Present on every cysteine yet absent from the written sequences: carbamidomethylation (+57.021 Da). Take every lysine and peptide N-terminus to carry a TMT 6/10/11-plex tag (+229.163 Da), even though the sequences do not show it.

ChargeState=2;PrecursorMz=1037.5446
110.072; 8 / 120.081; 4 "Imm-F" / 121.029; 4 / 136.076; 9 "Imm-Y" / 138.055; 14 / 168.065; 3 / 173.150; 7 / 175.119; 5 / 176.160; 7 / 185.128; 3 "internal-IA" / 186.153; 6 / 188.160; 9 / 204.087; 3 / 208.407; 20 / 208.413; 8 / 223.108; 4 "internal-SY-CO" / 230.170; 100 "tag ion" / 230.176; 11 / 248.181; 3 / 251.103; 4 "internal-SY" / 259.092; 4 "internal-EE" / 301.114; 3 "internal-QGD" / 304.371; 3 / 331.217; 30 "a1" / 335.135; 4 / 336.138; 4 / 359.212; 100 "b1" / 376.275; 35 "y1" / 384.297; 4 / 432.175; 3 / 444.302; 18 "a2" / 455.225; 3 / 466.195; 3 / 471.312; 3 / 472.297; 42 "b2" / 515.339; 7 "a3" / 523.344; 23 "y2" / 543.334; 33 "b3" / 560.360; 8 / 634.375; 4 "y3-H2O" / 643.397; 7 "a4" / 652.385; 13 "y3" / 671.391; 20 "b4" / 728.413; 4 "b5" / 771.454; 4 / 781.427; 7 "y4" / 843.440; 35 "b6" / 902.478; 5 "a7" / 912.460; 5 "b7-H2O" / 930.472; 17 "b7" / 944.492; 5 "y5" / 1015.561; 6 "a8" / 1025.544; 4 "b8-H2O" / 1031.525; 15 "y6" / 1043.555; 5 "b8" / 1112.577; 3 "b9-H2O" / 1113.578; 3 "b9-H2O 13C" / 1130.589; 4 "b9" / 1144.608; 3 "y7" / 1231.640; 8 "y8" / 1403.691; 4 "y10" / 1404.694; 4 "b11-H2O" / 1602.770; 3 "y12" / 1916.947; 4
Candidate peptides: {"EIAQGDSISYEEFK": "very high"}
PTMs: only the fixed ones | Formula: C87[13C]8H146N18[15N]2O31 | Precursor mass error: +3.6 ppm | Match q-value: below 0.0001 | From protein: Lysophosphatidylcholine acyltransferase 2 (LPCAT2, Q7L5N7) | Protein positions: 474-487 | Organism: Homo sapiens | Observed mass: 2073.075 Da | Stretches of unproven order: none

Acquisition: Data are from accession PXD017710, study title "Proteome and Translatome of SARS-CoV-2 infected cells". Material from Homo sapiens was analysed. Conditions of this sample: run type: fraction series; material: cells; fraction: 2. For digestion, trypsin was used. Acquired on Q Exactive HF with HCD.